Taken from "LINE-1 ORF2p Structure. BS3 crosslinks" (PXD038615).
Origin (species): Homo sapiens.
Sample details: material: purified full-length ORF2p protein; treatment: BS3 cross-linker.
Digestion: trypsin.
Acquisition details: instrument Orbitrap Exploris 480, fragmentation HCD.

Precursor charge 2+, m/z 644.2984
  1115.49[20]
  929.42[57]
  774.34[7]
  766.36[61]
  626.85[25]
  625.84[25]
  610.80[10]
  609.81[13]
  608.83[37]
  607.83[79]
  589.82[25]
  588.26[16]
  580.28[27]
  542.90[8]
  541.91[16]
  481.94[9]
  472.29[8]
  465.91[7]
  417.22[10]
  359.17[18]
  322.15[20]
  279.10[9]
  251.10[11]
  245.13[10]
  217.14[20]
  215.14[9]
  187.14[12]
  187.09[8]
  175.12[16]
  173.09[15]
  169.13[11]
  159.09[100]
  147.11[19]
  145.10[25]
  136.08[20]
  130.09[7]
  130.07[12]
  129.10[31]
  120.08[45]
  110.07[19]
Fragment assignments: y1 +R (175.12), y3 +QN (417.22), y4 +Y (580.28), y5 +W (766.36), y6 +Y (929.42), y7 +W (1115.49), b2 +TA (173.09), b3 +W (359.17), a2 (145.10), imm Y (136.08), imm W (159.09)
Best hit: TAWYWYQNR
Estimated confidence: near certain, 99%
Runners-up: none in contention
Bonds covered: 6 of 8 | Protein: LINE-1 retrotransposable element ORF2 protein (O00370) | Location: 886-894 | Neutral mass: 1286.582 Da | Residues whose order the peaks leave open: T1-A2, Q7-N8